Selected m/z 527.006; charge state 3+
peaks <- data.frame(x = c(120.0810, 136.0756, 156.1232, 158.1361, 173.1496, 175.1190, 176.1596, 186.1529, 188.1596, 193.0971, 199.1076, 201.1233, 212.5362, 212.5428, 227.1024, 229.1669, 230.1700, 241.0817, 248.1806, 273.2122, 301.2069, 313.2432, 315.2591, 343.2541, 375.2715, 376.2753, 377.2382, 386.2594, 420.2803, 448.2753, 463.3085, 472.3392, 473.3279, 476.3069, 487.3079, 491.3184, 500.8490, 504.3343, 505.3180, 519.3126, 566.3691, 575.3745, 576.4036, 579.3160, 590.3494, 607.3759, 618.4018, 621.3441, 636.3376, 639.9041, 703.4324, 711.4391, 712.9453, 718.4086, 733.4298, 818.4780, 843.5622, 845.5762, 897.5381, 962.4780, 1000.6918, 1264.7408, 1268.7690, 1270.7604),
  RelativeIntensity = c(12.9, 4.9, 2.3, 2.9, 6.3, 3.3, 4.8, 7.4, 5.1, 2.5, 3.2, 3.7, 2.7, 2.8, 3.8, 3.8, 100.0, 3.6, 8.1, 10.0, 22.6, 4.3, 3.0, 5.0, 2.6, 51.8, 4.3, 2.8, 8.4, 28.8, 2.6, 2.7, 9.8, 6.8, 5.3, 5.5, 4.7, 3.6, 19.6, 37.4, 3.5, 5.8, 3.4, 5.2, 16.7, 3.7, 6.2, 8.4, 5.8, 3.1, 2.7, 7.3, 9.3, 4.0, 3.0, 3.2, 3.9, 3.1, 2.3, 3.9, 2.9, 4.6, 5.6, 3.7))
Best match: [+229.1629]-AFMGPLK[+229.1629]K[+229.1629]
Est. probability: 0.99
Molecular formula: C66[13C]12H130N13[15N]3O15S; Share of listed intensity explained: 48%; Bond coverage: 5 of 7; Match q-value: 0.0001; Source protein: Large ribosomal subunit protein uL3 (Rpl3, P27659); Position in protein: 387-394; Taxon: Mus musculus
Annotated peaks: 120.0810 -> imm F | 230.1700 -> whole tag | 273.2122 -> a1 | 301.2069 -> b1 | 376.2753 -> y1 | 420.2803 -> a2 | 448.2753 -> b2 | 472.3392 -> y4²⁺ | 500.8490 -> y5²⁺ | 566.3691 -> y6²⁺ | 579.3160 -> b3 | 636.3376 -> b4 | 639.9041 -> y7²⁺ | 1000.6918 -> y5

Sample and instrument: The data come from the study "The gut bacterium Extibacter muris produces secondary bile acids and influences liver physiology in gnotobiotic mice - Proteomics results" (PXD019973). In terms of species, the sample is from Mus musculus. Liver lysed in urea/CHAPS buffer, desalted, TMT-10-plex labelled; nano-UPLC (C18, 150 min gradient) on Q Exactive HF; search against mouse UniProt in ProteomeDiscoverer 2.2. Experimental condition: material: liver. Digestion: trypsin. Recorded on Q Exactive HF.